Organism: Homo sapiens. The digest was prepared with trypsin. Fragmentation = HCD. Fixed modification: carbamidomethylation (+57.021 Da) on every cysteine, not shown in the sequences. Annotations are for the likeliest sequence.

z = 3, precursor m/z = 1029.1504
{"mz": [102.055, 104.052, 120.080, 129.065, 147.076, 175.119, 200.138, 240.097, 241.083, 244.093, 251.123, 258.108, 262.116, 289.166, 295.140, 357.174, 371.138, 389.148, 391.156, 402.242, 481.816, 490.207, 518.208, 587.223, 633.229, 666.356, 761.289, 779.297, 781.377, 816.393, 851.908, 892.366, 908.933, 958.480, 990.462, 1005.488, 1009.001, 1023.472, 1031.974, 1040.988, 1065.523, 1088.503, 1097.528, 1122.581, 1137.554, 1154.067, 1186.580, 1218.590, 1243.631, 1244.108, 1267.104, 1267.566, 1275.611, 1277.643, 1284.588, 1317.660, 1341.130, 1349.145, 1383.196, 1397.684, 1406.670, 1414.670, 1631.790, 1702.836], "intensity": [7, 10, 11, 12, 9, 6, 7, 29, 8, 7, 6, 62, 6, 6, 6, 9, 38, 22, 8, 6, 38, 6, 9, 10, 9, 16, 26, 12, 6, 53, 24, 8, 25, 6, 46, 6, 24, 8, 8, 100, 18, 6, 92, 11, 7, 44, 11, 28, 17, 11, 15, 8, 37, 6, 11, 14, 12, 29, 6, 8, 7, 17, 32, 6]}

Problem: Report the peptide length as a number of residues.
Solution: Length: 26 residues.

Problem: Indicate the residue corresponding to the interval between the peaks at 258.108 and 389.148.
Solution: The spacing of 131.040 matches methionine (M), whose residue mass is 131.040.

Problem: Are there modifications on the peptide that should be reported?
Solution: Yes. Mods: oxidation on M16.

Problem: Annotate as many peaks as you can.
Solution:
175.119	y1 +R
289.166	y3 +GG
402.242	y4 +L
666.356	y6 +TY
781.377	y7 +D
1137.554	y10 +QDL
1284.588	y11 +M[Oxidation]
1397.684	y12 +L
1631.790	y14 +PH
816.393	y14++
1702.836	y15 +A
851.908	y15++
908.933	y16++ +N
990.462	y17++ +Y
1040.988	y18++ +T
1097.528	y19++ +L
1154.067	y20++ +L
1218.590	y21++ +E
1275.611	y22++ +N
1349.145	y23++ +F
1414.670	y24++ +M
258.108	b2 +EQ
389.148	b3 +M
779.297	b6 +FNE
1267.566	y11-NH3
1031.974	y18-H2O++
1267.104	y22-NH3++
240.097	b2-H2O
241.083	b2-NH3
371.138	b3-H2O
518.208	b4-H2O
633.229	b5-NH3
761.289	b6-H2O
1088.503	b9-H2O
102.055	a1
1023.472	parent-NH3+++
244.093	int(NE)
262.116	int(FN)
357.174	int(NEL)
104.052	imm(M)
120.080	imm(F)

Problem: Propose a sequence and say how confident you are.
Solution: EQMFNELLTYNAPHLM[Oxidation]QDLDTYLGGR
Confidence: very high

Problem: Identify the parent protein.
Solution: Hematopoietic prostaglandin D synthase (HPGDS, O60760), residues 113 to 138.

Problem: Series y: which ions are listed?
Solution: y1, y3, y4, y6, y7, y10, y11, y12, y14, y15, y16, y17, y18, y19, y20, y21, y22, y23 and y24.